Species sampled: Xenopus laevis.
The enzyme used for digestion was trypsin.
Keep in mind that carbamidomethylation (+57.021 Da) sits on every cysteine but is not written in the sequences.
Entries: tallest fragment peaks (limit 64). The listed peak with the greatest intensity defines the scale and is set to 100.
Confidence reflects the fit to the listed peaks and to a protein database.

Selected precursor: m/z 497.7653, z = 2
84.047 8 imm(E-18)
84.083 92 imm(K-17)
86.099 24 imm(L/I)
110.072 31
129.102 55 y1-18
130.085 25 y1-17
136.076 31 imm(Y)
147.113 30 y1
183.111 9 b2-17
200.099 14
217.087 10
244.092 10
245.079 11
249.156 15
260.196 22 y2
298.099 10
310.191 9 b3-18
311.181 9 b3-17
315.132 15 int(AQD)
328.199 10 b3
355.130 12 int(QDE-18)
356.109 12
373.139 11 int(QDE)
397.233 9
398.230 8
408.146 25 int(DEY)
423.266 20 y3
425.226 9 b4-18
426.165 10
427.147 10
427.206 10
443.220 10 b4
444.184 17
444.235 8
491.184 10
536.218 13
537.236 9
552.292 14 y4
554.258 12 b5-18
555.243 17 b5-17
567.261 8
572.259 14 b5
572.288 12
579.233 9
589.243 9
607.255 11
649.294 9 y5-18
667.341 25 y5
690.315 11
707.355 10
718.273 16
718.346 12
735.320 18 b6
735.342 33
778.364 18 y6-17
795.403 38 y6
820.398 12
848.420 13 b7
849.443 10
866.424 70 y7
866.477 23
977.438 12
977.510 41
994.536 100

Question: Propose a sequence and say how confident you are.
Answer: KAQDEYIK [very high]

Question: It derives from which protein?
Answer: Fructose-bisphosphate aldolase (aldoa.S, O12975), residues 323 to 330.

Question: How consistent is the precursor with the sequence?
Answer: By calculation the m/z is 497.7638, which means an error of +2.9 ppm.

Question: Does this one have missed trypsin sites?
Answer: 1 left uncut: after K1.

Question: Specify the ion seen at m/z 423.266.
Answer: Ion: y3. m/z: 423.266. Corresponds to the last 3 residues (YIK), charge 1+.